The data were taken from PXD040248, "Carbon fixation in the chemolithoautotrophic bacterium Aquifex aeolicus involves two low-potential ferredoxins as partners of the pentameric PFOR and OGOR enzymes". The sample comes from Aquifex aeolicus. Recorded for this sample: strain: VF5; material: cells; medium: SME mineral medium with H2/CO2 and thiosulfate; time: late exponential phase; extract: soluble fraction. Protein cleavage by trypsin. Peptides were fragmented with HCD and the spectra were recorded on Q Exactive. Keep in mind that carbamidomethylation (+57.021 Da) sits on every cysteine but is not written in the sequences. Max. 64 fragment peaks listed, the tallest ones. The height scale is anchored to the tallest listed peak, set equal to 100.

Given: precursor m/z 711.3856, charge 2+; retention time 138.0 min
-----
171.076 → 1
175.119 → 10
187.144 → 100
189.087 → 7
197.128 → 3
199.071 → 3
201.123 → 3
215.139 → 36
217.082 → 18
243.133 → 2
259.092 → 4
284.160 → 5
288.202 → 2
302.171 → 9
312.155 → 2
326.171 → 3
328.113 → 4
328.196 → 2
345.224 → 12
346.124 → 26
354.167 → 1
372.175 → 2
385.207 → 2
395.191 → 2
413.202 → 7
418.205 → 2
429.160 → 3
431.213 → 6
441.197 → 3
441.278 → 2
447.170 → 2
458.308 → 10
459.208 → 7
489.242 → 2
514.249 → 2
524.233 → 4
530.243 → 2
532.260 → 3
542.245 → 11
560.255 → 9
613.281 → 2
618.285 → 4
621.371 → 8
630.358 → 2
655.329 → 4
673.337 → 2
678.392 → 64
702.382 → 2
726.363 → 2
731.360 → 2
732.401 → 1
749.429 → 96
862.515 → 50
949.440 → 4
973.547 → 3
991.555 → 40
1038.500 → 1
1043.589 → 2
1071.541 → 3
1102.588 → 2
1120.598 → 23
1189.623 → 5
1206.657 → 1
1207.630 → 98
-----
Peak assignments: 175.119 = y1; 288.202 = y2; 345.224 = y3; 458.308 = y4; 621.371 = y5; 678.392 = y6; 749.429 = y7; 862.515 = y8; 991.555 = y9; 1120.598 = y10; 1207.630 = y11; 215.139 = b2; 302.171 = b3; 431.213 = b4; 560.255 = b5; 673.337 = b6; 328.196 = y3-17; 441.278 = y4-17; 732.401 = y7-17; 973.547 = y9-18; 1102.588 = y10-18; 1189.623 = y11-18; 197.128 = b2-18; 284.160 = b3-18; 413.202 = b4-18; 542.245 = b5-18; 655.329 = b6-18; 726.363 = b7-18; 187.144 = a2; 532.260 = a5; 702.382 = precursor-18^2; 189.087 = int. SE-28; 199.071 = int. SE-18; 201.123 = int. LS; 217.082 = int. SE; 243.133 = int. EI; 259.092 = int. EE; 328.113 = int. SEE-18; 346.124 = int. SEE; 354.167 = int. EEI-18; 372.175 = int. EEI; 459.208 = int. LSEE
Proposed sequence: TLSEEIAGYLGLR (prob. 0.99)
PTMs: none | Molecular formula: C63H104N16O21 | Calculated mass: 1420.7562 Da | Mass error: +0.3 ppm | Precursor neutral mass: 1420.757 Da | Residues whose order the peaks leave open: T1-L2